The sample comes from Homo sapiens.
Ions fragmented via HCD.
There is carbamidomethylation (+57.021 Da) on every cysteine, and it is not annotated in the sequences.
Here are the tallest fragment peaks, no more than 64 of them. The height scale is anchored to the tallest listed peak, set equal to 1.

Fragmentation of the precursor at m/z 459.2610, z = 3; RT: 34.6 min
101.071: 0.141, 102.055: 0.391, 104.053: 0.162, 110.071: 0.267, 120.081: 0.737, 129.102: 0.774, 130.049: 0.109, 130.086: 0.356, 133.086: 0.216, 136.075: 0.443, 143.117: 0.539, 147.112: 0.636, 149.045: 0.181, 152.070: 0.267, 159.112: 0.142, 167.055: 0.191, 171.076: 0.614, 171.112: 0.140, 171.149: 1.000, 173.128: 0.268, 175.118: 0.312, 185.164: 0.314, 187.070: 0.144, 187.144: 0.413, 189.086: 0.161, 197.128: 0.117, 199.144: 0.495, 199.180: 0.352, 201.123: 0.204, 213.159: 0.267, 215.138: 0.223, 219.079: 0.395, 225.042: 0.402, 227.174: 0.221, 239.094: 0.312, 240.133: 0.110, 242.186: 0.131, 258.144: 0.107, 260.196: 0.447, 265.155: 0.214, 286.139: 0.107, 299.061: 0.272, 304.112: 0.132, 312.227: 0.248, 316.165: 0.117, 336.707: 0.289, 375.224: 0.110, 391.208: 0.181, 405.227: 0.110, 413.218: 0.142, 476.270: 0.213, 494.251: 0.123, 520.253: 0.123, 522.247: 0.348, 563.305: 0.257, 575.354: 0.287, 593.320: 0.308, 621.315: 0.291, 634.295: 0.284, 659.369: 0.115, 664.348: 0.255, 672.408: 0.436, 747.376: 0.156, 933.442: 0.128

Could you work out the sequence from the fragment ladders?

Precursor m/z 459.2610 at 3+ works out to 1374.761 Da neutral mass.

y ladder, starting at 19.018 for water plus a proton, read from the C-terminus:
y1 147.112: +128.094 = K
y2 260.196: +113.084 = L/I
y3 375.224: +115.028 = D
y4 476.270: +101.046 = T
y5 563.305: +87.035 = S
y6 664.348: +101.043 = T
Mass difference, last y ion to MH+: 711.42 = unidentified residues

b series read N-terminus first; origin at a proton (1.007):
b2 199.144: +198.137 = a gap consistent with V + V
b3 312.227: +113.083 = L/I

Across the two ladders, b 312.227 to the complement of y 664.348: 400.20 = unidentified residues

That gives {198.137}L{400.20}TSTDLK; these steps do not settle the rest. L stands for leucine or isoleucine, which have the same mass.

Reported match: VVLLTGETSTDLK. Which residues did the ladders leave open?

VV weighs 198.137, for the gap of 198.137.
LTGE weighs 400.196, for the gap of 400.20.
The peptide's calculated mass is 1374.761 Da.

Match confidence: 0.99
Peak assignments: 147.112 = y1; 260.196 = y2; 375.224 = y3; 476.270 = y4; 563.305 = y5; 664.348 = y6; 199.144 = b2; 312.227 = b3; 129.102 = y1-H2O; 130.086 = y1-NH3; 242.186 = y2-H2O; 933.442 = y9-H2O; 171.149 = a2; 304.112 = internal STD; 102.055 = immonium E